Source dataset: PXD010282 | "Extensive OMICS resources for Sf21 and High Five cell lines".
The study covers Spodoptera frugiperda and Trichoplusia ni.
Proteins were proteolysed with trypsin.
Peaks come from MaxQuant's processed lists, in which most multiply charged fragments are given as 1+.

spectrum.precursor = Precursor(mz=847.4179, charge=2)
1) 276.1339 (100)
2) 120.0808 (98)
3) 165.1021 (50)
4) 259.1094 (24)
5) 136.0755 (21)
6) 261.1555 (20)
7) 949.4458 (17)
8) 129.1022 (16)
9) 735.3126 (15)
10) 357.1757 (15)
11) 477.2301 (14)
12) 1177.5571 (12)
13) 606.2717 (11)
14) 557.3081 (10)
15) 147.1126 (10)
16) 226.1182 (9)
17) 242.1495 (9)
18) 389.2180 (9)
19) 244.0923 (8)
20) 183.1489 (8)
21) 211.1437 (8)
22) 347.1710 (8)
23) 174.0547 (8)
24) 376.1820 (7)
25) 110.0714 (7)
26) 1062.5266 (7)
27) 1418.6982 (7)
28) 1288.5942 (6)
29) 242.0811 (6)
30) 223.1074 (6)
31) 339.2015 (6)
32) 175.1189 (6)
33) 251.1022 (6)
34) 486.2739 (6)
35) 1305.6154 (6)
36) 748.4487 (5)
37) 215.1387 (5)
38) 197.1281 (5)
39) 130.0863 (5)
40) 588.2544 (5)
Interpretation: FQIQDITIEETDNK [0.99]
Modifications: none
Calculated mass: 1692.8206 Da
Bond coverage: 11 of 13
Residues the ladder does not order: F1-Q2, T7-I8
Ions assigned: imm F (120.0808) | y_1-H2O (129.1022) | y_1-NH3 (130.0863) | y_1 (147.1126) | int. IT-H2O (197.1281) | int. IT (215.1387) | int. QI (242.1495) | int. QD (244.0923) | b_2-NH3 (259.1094) | y_2 (261.1555) | b_2 (276.1339) | int. IQD (357.1757) | y_3 (376.1820) | b_3 (389.2180) | y_4 (477.2301) | y_5 (606.2717) | y_6 (735.3126) | y_8 (949.4458) | y_9 (1062.5266) | y_10 (1177.5571) | y_11-NH3 (1288.5942) | y_11 (1305.6154) | y_12 (1418.6982)